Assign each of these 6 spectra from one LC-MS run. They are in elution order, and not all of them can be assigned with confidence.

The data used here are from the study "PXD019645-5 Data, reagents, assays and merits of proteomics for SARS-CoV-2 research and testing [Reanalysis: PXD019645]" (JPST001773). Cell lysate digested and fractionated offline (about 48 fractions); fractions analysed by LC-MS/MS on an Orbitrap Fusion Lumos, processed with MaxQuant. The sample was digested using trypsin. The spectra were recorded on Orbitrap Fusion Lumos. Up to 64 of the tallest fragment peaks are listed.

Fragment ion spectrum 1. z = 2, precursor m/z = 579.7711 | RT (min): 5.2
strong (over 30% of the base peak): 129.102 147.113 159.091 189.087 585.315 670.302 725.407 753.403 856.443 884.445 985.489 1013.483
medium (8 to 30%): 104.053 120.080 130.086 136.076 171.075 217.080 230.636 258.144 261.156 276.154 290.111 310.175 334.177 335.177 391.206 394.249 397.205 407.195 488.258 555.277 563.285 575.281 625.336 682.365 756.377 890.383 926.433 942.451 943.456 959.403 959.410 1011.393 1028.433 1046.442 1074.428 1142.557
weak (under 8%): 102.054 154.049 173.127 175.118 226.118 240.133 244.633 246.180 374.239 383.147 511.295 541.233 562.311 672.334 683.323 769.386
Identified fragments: 102.054 -> immonium E; 104.053 -> immonium M; 129.102 -> y1-H2O; 130.086 -> y1-NH3; 147.113 -> y1; 159.091 -> immonium W; 189.087 -> a2; 217.080 -> b2; 261.156 -> y2; 374.239 -> y3; 383.147 -> int MNH; 511.295 -> y4; 625.336 -> y5; 756.377 -> y6; 942.451 -> y7
Possible peptides: {"SEWMNHINK": "99%"}
Precursor mass error: -1.0 ppm

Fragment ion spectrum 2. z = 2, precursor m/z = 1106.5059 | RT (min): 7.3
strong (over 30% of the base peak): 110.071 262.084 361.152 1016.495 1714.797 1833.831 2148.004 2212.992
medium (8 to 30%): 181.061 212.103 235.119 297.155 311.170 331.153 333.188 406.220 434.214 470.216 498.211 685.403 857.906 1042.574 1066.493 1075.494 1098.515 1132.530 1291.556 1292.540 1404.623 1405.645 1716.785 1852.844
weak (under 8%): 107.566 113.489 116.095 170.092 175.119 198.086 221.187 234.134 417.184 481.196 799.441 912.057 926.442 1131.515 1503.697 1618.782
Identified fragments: 110.071 -> immonium H; 175.119 -> y1; 198.086 -> b2-CH4SO; 212.103 -> int PN; 235.119 -> int HP; 262.084 -> b2; 297.155 -> b3-CH4SO; 311.170 -> int PNV; 333.188 -> y3; 361.152 -> b3; 434.214 -> b4-CH4SO; 470.216 -> a4; 498.211 -> b4; 685.403 -> y7; 799.441 -> y8; 857.906 -> y16 2+; 926.442 -> y17 2+; 1016.495 -> y10; 1131.515 -> y11; 1291.556 -> y12; 1404.623 -> y13; 1503.697 -> y14; 1714.797 -> y16; 1833.831 -> y17-H2O
Possible peptides: {"NM(ox)VHPNVIC(cam)DGC(cam)NGPVVGTR": "99%"}
Precursor mass error: -0.5 ppm

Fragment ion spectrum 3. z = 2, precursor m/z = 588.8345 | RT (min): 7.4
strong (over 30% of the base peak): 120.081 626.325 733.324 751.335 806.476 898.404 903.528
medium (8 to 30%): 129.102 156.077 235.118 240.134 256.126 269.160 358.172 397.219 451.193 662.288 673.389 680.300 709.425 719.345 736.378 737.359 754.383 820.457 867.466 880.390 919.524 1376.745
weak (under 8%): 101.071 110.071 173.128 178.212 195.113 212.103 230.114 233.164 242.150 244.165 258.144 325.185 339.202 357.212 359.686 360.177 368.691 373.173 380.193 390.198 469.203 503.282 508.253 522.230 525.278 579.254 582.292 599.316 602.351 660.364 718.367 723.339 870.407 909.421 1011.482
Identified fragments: 120.081 -> immonium F; 129.102 -> y1-H2O; 240.134 -> b2-H2O; 258.144 -> b2; 339.202 -> b3-H2O; 357.212 -> b3; 373.173 -> y3-NH3; 390.198 -> y3; 503.282 -> y4; 602.351 -> y5; 673.389 -> y6; 820.457 -> y7; 919.524 -> y8
Possible peptides: {"EKVFAVLNEK": "99%"}
Precursor mass error: -0.5 ppm

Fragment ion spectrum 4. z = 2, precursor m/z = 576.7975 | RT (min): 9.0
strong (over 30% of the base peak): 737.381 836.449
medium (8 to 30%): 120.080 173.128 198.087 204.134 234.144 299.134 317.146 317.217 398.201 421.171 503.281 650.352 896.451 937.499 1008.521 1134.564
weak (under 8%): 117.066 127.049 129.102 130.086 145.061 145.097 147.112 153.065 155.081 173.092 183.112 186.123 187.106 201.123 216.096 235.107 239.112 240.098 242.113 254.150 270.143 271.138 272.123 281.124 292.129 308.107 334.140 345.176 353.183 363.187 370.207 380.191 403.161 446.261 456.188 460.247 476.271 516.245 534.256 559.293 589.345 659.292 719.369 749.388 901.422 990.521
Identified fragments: 117.066 -> a2; 120.080 -> immonium F; 127.049 -> b2-H2O; 129.102 -> y1-H2O; 130.086 -> y1-NH3; 145.061 -> b2; 145.097 -> int AT-CO; 147.112 -> y1; 155.081 -> int AT-H2O; 173.092 -> int AT; 173.128 -> int TV-CO; 183.112 -> int TV-H2O; 186.123 -> y2-H2O; 187.106 -> y2-NH3; 198.087 -> b3-H2O; 201.123 -> int TV; 204.134 -> y2; 216.096 -> b3; 235.107 -> int SF; 292.129 -> int SFG; 299.134 -> b4-H2O; 317.146 -> b4; 317.217 -> y3; 334.140 -> int FGE; 398.201 -> b5-H2O; 421.171 -> int SFGE; 446.261 -> y4; 460.247 -> y9-H2O 2+; 503.281 -> y5; 650.352 -> y6; 719.369 -> y7-H2O; 737.381 -> y7; 836.449 -> y8; 937.499 -> y9; 990.521 -> y10-H2O
Possible peptides: {"GSATVSFGELGK": "99%"}
Precursor mass error: -1.6 ppm

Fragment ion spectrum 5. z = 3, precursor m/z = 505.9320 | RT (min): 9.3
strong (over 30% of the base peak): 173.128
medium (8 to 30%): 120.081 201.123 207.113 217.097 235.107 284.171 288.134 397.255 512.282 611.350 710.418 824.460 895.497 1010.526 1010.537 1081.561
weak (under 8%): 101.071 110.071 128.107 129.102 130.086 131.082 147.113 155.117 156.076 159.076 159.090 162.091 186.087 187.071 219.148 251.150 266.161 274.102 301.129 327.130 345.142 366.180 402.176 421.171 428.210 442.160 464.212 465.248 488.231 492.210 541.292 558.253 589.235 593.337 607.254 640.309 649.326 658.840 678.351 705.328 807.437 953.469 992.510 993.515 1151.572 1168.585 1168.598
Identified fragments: 110.071 -> immonium H; 120.081 -> immonium F; 129.102 -> y1-H2O; 130.086 -> y1-NH3; 131.082 -> int SA-CO; 147.113 -> y1; 159.076 -> int SA; 173.128 -> a2; 186.087 -> int AN; 187.071 -> int AD; 201.123 -> b2; 207.113 -> int FS-CO; 217.097 -> int FS-H2O; 235.107 -> int FS; 251.150 -> int LH; 266.161 -> y2-H2O; 274.102 -> int SAD; 284.171 -> y2; 345.142 -> int SADA; 397.255 -> y3; 421.171 -> int FSAD; 428.210 -> int NVVD; 465.248 -> int VDLH; 512.282 -> y4; 593.337 -> y5-H2O; 611.350 -> y5; 649.326 -> y12-H2O 2+; 710.418 -> y6; 807.437 -> y7-NH3; 824.460 -> y7; 895.497 -> y8; 992.510 -> y9-H2O; 1010.526 -> y9; 1081.561 -> y10; 1151.572 -> y11-NH3; 1168.598 -> y11
Possible peptides: {"TVFSADANVVDLHK": "99%"}
Precursor mass error: +0.8 ppm

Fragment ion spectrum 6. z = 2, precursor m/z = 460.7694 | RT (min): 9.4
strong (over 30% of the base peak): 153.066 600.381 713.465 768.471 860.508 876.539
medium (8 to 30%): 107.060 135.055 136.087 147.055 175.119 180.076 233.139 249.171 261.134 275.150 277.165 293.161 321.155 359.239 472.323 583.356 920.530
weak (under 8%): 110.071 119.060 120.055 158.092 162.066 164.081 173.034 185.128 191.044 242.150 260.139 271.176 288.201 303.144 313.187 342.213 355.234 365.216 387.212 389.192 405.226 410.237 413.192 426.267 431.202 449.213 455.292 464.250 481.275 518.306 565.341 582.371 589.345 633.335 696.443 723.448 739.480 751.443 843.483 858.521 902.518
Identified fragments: 158.092 -> y1-NH3; 175.119 -> y1; 271.176 -> y2-NH3; 288.201 -> y2; 303.144 -> b2-NH3; 342.213 -> y3-NH3; 359.239 -> y3; 431.202 -> b3-H2O; 449.213 -> b3; 455.292 -> y4-NH3; 472.323 -> y4; 583.356 -> y5-H2O; 633.335 -> b5; 920.530 -> precursor
Possible peptides: {"YRELALR": "45%", "YRELLAR": "20%"}